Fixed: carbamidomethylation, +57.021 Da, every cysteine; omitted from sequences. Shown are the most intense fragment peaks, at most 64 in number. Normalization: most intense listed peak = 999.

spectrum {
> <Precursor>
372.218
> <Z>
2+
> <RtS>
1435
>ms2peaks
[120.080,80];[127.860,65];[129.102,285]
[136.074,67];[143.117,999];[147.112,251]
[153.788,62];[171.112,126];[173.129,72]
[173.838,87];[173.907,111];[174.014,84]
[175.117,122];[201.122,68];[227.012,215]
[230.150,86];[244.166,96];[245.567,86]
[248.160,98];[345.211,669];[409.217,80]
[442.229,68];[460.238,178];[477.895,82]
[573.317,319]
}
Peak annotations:
129.102 → y1-H2O
143.117 → a2
147.112 → y1
171.112 → b2
230.150 → y2-H2O
248.160 → y2
345.211 → y3
442.229 → y4-H2O
460.238 → y4
573.317 → y5
Candidate: GIIDPTK
Confidence in the match: 0.99
Not ruled out: none found
Chemical formula: C33H58N8O11
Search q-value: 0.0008
Protein: 60 kDa heat shock protein, mitochondrial (HSPD1, P10809)
Location: 517-523
Organism: Homo sapiens
Neutral mass: 742.421 Da
Order taken from the database: G1-I2

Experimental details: The sample was taken from Homo sapiens. Recorded for this sample: treatment: bait: KAT6A-TIF2 fusion. Digestion of the proteins employed trypsin. Spectra were acquired by HCD fragmentation; the instrument was Orbitrap Exploris 480.